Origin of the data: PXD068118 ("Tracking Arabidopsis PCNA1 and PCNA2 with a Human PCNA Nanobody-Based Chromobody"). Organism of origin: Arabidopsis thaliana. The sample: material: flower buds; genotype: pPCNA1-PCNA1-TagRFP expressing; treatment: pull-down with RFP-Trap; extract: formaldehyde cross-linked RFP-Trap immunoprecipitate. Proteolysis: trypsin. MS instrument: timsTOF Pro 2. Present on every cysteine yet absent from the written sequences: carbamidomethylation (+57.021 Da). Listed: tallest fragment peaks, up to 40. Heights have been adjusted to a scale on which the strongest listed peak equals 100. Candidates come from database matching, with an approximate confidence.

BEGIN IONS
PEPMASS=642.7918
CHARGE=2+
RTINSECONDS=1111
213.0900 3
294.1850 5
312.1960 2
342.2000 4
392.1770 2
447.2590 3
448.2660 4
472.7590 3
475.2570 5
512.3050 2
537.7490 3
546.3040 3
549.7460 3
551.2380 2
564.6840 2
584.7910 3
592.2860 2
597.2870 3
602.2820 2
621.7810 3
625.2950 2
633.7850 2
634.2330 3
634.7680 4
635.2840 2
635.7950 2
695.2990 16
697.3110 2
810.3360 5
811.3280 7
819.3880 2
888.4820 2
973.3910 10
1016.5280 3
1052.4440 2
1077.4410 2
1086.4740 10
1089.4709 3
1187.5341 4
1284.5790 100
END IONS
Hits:
1. PTLYDACETSK (0.99)
Mods: only the fixed ones
Formula: C54H85N13O21S
Error: -1.0 ppm
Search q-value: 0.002
Peptide ends: one end was not made by the enzyme
Annotated peaks: 1284.5790 (prec), 695.2990 (y6), 1086.4740 (y9), 973.3910 (y8), 475.2570 (b4), 294.1850 (b3-H2O), 810.3360 (y7), 1187.5341 (y10), 447.2590 (a4), 633.7850 (prec-H2O++), 312.1960 (b3)